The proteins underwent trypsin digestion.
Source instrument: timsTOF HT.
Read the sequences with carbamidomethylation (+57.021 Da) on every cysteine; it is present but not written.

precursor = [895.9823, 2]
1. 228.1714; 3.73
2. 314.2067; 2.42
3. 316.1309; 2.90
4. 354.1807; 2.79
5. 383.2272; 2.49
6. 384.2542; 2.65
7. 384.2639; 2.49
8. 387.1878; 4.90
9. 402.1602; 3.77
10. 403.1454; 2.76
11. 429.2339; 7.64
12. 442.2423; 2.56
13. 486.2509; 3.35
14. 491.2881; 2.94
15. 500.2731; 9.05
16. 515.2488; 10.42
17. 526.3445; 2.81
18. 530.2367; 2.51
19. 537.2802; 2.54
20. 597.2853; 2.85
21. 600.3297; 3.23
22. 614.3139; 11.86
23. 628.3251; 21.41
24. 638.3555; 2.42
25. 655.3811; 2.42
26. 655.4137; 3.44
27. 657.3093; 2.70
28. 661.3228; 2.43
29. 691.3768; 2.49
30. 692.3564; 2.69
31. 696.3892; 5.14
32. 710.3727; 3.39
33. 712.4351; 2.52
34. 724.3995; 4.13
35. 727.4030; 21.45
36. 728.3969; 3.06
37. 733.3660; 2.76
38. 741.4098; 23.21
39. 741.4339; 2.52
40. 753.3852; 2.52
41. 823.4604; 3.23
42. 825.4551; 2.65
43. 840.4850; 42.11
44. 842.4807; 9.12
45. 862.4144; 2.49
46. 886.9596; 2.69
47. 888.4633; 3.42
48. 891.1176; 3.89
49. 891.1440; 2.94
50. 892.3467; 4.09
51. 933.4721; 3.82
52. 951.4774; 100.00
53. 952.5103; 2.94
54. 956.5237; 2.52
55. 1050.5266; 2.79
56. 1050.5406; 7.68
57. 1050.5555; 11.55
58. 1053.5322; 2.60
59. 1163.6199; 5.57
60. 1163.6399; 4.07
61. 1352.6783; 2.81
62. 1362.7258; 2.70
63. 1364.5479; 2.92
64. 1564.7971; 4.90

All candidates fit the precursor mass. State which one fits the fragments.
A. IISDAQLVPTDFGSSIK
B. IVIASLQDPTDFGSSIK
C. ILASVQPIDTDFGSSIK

Best fit: A

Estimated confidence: very high
Ion assignments:
b3	314.2067
internal ISDA	387.1878
internal SDAQ	402.1602
b4	429.2339
y5	491.2881
b5	500.2731
b6	628.3251
y6	638.3555
b7-NH3	724.3995
b7	741.4098
y7	753.3852
b8-NH3	823.4604
b8	840.4850
p-H2O²⁺	886.9596
y9-H2O	933.4721
y9	951.4774
y10	1050.5406
y11	1163.6399
y13	1362.7258
y15	1564.7971